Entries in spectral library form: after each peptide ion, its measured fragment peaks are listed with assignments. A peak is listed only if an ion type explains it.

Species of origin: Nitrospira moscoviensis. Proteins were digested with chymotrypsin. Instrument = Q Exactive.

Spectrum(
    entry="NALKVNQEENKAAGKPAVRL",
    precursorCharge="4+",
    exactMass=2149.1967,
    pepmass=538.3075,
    moz=np.array([158.0928, 169.0974, 186.0878, 186.1238, 242.1868, 243.1090, 278.1850, 282.1454, 299.1721, 369.2625, 387.2719, 410.2437, 440.3001, 441.7792, 458.3093, 505.8313, 555.3625, 618.0198, 618.3593, 691.8916, 740.4798, 747.4102, 811.5158, 812.9460, 882.5500]),
    intensity=np.array([34.9, 5.8, 17.6, 17.5, 8.5, 3.9, 39.0, 4.3, 13.1, 6.6, 10.4, 4.8, 6.2, 5.0, 28.9, 4.6, 100.0, 4.1, 6.8, 5.2, 17.2, 4.1, 20.5, 5.6, 23.0]),
    assignment=["a2+", "internal PA", "b2+", "internal GK", "internal LK", "internal NQ", "y5++", "b3-NH3+", "b3+", "y3-H2O+", "y3+", "b4-NH3+", "y4-H2O+", "y9++", "y4+", "y10++", "y5+", "y17+++", "y17+++ M+1", "y13++", "y7+", "y14-NH3++", "y8+", "y15++", "y9+"]
)
ID confidence: 0.99